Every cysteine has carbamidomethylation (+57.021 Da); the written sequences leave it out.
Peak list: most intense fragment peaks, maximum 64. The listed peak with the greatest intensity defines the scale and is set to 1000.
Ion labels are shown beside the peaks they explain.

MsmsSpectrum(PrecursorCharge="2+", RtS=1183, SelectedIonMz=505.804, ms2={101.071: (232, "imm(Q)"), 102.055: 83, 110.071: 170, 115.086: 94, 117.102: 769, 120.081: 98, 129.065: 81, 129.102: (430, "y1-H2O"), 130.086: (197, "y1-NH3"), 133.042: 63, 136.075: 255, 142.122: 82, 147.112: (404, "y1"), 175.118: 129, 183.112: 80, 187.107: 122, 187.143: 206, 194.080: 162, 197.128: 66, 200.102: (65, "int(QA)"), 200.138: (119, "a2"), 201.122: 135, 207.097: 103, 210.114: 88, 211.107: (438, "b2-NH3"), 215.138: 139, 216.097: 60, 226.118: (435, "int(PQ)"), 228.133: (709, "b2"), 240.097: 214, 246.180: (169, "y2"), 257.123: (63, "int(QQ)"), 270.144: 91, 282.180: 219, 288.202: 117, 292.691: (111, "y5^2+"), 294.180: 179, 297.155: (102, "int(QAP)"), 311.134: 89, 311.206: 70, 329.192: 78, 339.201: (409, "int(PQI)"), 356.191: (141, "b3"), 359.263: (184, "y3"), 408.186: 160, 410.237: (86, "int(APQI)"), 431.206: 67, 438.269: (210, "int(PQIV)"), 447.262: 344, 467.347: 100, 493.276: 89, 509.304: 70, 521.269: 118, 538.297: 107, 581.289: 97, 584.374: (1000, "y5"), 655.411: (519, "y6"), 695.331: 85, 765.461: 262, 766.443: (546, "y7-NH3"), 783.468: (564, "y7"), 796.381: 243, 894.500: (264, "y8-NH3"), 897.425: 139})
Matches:
#1 VQQAPQIVK | very high, 99%
Chemical formula: C45H79N13O13; Share of listed intensity explained: 56%; Measured neutral mass: 1009.593 Da; Residues whose order the peaks leave open: V1-Q2, P5-Q6

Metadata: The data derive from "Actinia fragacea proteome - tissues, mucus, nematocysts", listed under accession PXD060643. Species: Actinia fragacea. Proteolysis: trypsin. For these measurements the instrument was Q Exactive HF.